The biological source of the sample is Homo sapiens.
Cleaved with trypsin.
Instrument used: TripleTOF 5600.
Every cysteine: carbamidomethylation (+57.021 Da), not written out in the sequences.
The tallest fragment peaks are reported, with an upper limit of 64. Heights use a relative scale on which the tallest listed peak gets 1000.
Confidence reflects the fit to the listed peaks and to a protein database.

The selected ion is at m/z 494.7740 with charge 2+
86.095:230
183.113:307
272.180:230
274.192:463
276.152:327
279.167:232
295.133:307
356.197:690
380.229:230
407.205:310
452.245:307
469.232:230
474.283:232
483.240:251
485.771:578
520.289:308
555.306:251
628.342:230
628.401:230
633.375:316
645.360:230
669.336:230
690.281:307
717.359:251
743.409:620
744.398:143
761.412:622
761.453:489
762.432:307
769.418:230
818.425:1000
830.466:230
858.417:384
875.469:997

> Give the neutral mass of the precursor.
Result 987.533 Da; calc: (m/z − 1.00728) × 2.

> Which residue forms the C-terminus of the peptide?
It is lysine (K).

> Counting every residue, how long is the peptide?
A total of 8 residues.

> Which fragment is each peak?
86.095 -> immonium L/I | 276.152 -> y(2) | 356.197 -> b(3) | 407.205 -> y(3) | 452.245 -> b(4)-NH3 | 485.771 -> precursor-H2O^2 | 520.289 -> y(4) | 633.375 -> y(5) | 743.409 -> y(6)-H2O | 744.398 -> y(6)-NH3 | 761.412 -> y(6) | 875.469 -> y(7)

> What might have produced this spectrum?
INQILMEK, secure

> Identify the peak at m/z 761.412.
That's y(6) at m/z 761.412, in other words the last 6 residues (QILMEK), charge 1+.

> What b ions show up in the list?
b3.

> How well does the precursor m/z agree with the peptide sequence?
Error in ppm: -8.9 (calculated m/z 494.7784).

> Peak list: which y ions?
y2, y3, y4, y5, y6 and y7.